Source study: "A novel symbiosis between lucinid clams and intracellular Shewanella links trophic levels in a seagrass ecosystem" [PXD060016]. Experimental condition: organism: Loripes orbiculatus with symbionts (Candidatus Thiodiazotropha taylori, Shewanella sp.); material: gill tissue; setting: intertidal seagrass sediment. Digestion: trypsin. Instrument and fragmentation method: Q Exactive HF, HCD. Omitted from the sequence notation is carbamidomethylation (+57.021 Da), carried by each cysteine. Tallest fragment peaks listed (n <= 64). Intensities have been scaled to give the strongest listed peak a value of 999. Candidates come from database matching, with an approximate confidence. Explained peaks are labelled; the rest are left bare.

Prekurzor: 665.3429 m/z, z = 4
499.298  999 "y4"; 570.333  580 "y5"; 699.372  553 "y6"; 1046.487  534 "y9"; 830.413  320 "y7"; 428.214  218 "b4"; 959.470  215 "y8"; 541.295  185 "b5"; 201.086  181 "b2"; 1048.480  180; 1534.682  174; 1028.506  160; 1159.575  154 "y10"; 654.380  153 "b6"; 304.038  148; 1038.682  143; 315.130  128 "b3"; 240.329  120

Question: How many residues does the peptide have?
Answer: Peptide length = 24 residues.

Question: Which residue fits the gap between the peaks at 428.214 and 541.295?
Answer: Taking the difference yields 113.081, in agreement with leucine or isoleucine (L/I), residue mass 113.084.

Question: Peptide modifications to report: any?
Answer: No.

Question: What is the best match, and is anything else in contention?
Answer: AENILLCVSSLEAVLSEMEAPINR [99%]

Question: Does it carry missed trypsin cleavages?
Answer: Zero missed sites.

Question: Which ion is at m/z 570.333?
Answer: The peak at m/z 570.333 is y5: the last 5 residues (APINR), charge 1+.

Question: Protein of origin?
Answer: Alanine--glyoxylate aminotransferase family protein (JAZ07_02645, A0A9E4K9B0, Candidatus Thiodiazotropha), residues 357 to 380.